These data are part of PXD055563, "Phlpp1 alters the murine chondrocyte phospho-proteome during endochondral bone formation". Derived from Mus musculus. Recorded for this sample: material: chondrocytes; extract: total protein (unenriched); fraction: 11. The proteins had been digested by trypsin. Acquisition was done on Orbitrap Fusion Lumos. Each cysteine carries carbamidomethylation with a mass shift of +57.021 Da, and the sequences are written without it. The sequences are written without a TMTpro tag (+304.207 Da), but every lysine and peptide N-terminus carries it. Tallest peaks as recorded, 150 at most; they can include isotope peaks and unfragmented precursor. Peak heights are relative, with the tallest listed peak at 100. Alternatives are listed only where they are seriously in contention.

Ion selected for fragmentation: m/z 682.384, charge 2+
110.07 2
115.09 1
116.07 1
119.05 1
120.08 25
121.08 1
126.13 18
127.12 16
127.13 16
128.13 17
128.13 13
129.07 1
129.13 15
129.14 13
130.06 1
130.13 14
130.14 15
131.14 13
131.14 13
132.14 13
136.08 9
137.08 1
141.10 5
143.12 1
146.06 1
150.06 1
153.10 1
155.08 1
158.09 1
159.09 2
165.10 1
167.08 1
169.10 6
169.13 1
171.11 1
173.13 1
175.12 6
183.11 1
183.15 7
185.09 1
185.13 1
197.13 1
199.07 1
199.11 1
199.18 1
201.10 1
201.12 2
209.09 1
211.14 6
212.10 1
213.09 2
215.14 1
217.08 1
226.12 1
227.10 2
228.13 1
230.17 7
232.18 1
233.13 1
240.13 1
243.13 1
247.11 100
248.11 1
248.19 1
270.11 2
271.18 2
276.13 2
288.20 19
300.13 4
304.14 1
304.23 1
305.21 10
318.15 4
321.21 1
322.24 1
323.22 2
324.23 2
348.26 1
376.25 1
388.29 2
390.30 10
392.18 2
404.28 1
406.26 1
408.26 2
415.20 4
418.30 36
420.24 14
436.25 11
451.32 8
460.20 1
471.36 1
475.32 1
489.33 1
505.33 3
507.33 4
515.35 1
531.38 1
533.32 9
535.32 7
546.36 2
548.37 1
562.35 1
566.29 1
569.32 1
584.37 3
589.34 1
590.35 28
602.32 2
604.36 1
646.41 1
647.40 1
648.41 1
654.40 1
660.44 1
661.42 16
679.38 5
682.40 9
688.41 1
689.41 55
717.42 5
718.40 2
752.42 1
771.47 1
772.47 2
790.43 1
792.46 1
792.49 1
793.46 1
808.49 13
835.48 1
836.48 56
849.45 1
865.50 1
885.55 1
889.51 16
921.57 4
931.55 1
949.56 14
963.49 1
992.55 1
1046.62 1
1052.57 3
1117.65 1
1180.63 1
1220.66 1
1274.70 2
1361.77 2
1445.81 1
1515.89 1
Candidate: DLGVFIPAPM
Conf.: confident
Mods: only the fixed ones
Share of listed intensity explained: 68%
Bond coverage: 9 of 9
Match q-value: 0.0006
Protein match: Eukaryotic translation initiation factor 4 gamma 2 (Eif4g2, Q62448)
Protein positions: 333-342
Residues whose order the peaks leave open: none
Identified fragments: 120.08 = Imm-F | 121.08 = Imm-F+i | 126.13 = reporter ion | 127.12 = reporter ion | 127.13 = reporter ion | 128.13 = reporter ion | 128.13 = reporter ion | 129.13 = reporter ion | 129.14 = reporter ion | 130.13 = reporter ion | 130.14 = reporter ion | 131.14 = reporter ion | 131.14 = reporter ion | 132.14 = reporter ion | 141.10 = int. PA-CO | 143.12 = int. LG-CO | 150.06 = y1 | 169.10 = int. PA | 171.11 = int. LG | 183.15 = int. IP-CO | 211.14 = int. IP | 247.11 = y2 | 248.11 = y2+i | 305.21 = whole tag | 318.15 = y3 | 415.20 = y4 | 420.24 = b1 | 505.33 = a2 | 533.32 = b2 | 562.35 = a3 | 590.35 = b3 | 661.42 = a4 | 689.41 = b4 | 808.49 = a5 | 836.48 = b5 | 921.57 = a6 | 931.55 = b6-H2O | 949.56 = b6 | 1046.62 = b7 | 1117.65 = b8